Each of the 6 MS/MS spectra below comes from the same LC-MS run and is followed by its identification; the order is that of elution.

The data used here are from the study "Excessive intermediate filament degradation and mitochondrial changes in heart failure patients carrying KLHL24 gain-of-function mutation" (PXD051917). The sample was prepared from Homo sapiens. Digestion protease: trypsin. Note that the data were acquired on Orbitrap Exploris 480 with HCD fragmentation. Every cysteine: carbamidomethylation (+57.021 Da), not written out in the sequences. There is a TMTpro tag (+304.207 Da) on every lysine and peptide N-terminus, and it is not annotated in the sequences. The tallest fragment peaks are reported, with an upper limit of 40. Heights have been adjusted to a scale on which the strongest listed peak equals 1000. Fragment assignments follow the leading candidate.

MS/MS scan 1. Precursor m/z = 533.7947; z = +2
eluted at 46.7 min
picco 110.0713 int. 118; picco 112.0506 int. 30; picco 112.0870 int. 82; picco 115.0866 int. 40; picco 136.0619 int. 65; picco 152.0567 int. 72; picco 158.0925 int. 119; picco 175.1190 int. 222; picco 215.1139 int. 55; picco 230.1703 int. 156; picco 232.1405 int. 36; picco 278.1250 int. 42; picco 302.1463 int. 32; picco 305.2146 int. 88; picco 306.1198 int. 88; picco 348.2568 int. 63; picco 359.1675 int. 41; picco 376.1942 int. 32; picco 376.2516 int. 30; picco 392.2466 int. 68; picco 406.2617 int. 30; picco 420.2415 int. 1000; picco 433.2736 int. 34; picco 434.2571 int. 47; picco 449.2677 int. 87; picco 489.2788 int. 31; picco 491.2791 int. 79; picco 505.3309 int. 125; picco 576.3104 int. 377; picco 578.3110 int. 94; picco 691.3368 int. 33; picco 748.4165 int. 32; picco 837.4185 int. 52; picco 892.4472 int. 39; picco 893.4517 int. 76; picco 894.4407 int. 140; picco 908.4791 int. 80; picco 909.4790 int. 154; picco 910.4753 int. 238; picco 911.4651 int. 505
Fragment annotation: 175.1190 (y1) | 232.1405 (y2) | 376.1942 (y4) | 489.2788 (y5) | 576.3104 (y6) | 691.3368 (y7) | 376.2516 (b1) | 491.2791 (b2) | 578.3110 (b3) | 748.4165 (b5) | 158.0925 (y1-NH3) | 215.1139 (y2-NH3) | 302.1463 (y3-NH3) | 359.1675 (y4-NH3) | 348.2568 (a1) | 112.0870 (imm. R-NH3) | 305.2146 (whole tag)
Sequences that fit: {"ADSIGSGR": 0.99}

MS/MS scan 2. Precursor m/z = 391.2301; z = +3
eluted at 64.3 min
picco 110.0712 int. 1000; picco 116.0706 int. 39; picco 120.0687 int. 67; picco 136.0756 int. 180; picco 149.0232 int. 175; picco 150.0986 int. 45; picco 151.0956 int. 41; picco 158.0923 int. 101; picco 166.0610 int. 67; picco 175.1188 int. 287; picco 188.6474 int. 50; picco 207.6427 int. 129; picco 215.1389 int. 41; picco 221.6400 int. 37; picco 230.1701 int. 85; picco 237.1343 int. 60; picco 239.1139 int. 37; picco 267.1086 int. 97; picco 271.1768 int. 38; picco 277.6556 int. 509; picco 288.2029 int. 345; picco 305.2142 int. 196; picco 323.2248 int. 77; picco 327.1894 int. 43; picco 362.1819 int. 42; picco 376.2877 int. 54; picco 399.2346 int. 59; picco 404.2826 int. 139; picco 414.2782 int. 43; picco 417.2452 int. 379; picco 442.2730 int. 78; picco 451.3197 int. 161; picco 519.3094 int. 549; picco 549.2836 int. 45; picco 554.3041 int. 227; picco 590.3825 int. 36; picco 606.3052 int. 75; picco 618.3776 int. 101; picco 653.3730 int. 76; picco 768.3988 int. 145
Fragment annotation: 175.1188 (y1) | 288.2029 (y2) | 417.2452 (y3) | 554.3041 (y4) | 277.6556 (y4++) | 653.3730 (y5) | 327.1894 (y5++) | 768.3988 (y6) | 404.2826 (b1) | 519.3094 (b2) | 618.3776 (b3) | 158.0923 (y1-NH3) | 271.1768 (y2-NH3) | 399.2346 (y3-H2O) | 376.2877 (a1) | 590.3825 (a3) | 237.1343 (int(VH)) | 239.1139 (int(HE-CO)) | 267.1086 (int(HE)) | 110.0712 (imm. H) | 305.2142 (whole tag)
Sequences that fit: {"VDVHELR": 0.99}

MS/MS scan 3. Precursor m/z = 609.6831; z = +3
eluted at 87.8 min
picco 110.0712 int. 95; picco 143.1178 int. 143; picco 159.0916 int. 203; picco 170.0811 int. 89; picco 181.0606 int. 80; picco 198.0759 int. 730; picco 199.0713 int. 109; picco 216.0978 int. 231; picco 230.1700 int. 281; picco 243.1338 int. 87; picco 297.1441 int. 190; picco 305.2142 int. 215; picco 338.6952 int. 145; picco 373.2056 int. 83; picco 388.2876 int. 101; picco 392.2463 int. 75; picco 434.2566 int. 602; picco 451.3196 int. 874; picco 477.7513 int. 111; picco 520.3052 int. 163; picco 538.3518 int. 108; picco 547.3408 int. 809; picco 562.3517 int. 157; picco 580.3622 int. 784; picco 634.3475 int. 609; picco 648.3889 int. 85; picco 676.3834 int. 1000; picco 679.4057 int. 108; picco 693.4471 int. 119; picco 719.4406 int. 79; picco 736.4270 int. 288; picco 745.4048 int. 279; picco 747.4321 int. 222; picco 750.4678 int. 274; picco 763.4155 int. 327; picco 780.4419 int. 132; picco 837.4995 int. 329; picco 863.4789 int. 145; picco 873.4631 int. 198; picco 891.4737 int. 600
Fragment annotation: 451.3196 (y1) | 580.3622 (y2) | 693.4471 (y3) | 750.4678 (y4) | 837.4995 (y5) | 434.2566 (b1) | 547.3408 (b2) | 676.3834 (b3) | 763.4155 (b4) | 891.4737 (b5) | 562.3517 (y2-H2O) | 745.4048 (b4-H2O) | 873.4631 (b5-H2O) | 648.3889 (a3) | 863.4789 (a5) | 216.0978 (int(SQ)) | 243.1338 (int(LE)) | 305.2142 (whole tag)
Sequences that fit: {"ELESQVSGLEK": 0.99}

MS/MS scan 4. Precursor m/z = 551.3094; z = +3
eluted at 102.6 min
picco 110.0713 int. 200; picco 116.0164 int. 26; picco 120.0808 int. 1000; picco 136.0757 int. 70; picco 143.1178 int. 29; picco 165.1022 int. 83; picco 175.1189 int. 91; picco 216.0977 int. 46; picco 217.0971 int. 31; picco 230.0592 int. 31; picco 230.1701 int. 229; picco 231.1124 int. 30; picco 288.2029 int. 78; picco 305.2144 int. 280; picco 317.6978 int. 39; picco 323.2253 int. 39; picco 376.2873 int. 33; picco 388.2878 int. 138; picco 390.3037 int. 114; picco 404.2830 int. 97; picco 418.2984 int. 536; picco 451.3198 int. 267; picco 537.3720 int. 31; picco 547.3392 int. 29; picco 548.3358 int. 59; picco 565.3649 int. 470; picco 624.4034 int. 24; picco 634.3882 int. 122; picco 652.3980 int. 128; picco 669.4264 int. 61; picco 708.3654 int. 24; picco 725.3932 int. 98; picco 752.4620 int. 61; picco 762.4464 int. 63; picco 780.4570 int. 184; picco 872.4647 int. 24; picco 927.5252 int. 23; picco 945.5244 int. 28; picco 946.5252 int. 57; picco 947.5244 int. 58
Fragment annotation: 451.3198 (y1) | 725.3932 (y3) | 872.4647 (y4) | 418.2984 (b1) | 565.3649 (b2) | 652.3980 (b3) | 780.4570 (b4) | 927.5252 (b5) | 548.3358 (y2-NH3) | 708.3654 (y3-NH3) | 634.3882 (b3-H2O) | 762.4464 (b4-H2O) | 390.3037 (a1) | 537.3720 (a2) | 624.4034 (a3) | 752.4620 (a4) | 216.0977 (int(SQ)) | 120.0808 (imm. F) | 305.2144 (whole tag)
Sequences that fit: {"LFSQFCNK": 0.99}

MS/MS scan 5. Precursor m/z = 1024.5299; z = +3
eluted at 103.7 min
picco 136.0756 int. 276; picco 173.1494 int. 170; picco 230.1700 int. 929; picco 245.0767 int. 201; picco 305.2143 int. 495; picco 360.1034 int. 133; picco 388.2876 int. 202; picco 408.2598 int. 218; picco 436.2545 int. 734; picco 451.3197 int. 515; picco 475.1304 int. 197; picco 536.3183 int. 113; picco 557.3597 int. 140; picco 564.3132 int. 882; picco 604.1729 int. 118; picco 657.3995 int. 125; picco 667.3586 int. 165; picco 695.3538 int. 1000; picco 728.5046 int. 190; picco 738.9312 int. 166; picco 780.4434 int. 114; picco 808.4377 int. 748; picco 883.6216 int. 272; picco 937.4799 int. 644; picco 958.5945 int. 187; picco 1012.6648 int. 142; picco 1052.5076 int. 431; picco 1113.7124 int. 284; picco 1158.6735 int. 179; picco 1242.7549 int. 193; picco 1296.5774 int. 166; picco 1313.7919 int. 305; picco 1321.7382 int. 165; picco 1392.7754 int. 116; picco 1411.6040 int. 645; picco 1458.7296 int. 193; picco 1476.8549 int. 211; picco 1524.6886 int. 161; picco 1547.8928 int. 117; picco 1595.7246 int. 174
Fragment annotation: 451.3197 (y1) | 883.6216 (y2) | 1012.6648 (y3) | 1113.7124 (y4) | 557.3597 (y4++) | 1242.7549 (y5) | 1313.7919 (y6) | 657.3995 (y6++) | 1476.8549 (y7) | 738.9312 (y7++) | 1547.8928 (y8) | 436.2545 (b1) | 564.3132 (b2) | 695.3538 (b3) | 808.4377 (b4) | 937.4799 (b5) | 1052.5076 (b6) | 1296.5774 (b8) | 1411.6040 (b9) | 1524.6886 (b10) | 1595.7246 (b11) | 408.2598 (a1) | 536.3183 (a2) | 667.3586 (a3) | 780.4434 (a4) | 245.0767 (int(ED)) | 360.1034 (int(DED)) | 475.1304 (int(DEDD)) | 136.0756 (imm. Y) | 305.2143 (whole tag)
Sequences that fit: {"MQMLEDEDDLAYAETEKK": 0.99}

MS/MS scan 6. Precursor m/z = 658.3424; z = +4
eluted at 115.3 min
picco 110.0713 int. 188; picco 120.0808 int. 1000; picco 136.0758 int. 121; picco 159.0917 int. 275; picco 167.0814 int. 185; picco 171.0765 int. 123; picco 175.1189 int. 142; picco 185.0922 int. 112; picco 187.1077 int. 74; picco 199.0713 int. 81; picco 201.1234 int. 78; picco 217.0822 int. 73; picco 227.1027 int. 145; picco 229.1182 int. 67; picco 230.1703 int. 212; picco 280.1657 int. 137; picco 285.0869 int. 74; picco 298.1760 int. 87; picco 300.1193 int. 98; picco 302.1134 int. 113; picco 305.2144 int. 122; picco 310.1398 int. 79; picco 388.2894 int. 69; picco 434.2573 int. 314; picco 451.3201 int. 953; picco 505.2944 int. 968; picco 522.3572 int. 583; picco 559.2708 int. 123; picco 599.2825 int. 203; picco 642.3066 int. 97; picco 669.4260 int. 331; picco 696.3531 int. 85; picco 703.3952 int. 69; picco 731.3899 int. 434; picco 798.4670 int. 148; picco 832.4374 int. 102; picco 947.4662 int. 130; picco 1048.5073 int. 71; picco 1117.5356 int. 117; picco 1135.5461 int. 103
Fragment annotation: 451.3201 (y1) | 522.3572 (y2) | 669.4260 (y3) | 798.4670 (y4) | 434.2573 (b1) | 505.2944 (b2) | 731.3899 (b4) | 832.4374 (b5) | 947.4662 (b6) | 1048.5073 (b7) | 1135.5461 (b8) | 1117.5356 (b8-H2O) | 703.3952 (a4) | 167.0814 (int(SP-H2O)) | 185.0922 (int(SP)) | 199.0713 (int(TD-H2O)) | 201.1234 (int(SL)) | 217.0822 (int(TD)) | 227.1027 (int(PE)) | 229.1182 (int(VE)) | 280.1657 (int(PSL-H2O)) | 298.1760 (int(PSL)) | 302.1134 (int(WD)) | 599.2825 (int(PSLWD)) | 120.0808 (imm. F) | 159.0917 (imm. W) | 305.2144 (whole tag)
Sequences that fit: {"EAPETDTSPSLWDVEFAK": 0.99}